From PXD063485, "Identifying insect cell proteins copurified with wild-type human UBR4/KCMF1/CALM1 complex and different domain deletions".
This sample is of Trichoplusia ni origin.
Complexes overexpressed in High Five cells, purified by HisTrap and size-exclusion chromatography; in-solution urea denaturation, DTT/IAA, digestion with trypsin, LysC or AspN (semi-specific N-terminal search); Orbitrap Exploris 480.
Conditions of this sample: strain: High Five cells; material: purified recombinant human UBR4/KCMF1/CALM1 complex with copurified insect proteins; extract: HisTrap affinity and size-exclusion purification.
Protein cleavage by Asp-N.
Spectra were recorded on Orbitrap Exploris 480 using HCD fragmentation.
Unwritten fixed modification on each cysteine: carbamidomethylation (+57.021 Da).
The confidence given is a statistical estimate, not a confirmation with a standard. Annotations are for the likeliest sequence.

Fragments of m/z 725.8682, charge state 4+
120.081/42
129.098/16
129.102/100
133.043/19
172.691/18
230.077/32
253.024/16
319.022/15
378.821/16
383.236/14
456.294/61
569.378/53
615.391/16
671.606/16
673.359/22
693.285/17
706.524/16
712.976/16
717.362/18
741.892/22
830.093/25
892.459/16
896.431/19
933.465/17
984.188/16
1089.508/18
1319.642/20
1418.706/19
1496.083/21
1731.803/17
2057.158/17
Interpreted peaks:
y4+	456.294
y5+ +L	569.378
y11++	673.359
y12++ +H	741.892
b2+ +DN	230.077
b12+	1319.642
b13+ +V	1418.706
imm(C(cam))	133.043
Proposed peptide: DNAIYREIDASAVHCLTCNKLLAPR (confidence 90%)
Mods: only the fixed ones; Formula: C123H202N38O39S2; Monoisotopic mass: 2899.4433 Da; Matched intensity: 33%; Cleavages seen: 6 of 24; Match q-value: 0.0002; Organism: Trichoplusia ni; Residues whose order the peaks leave open: D1-N2, A3-A12, C15-K20, L22-R25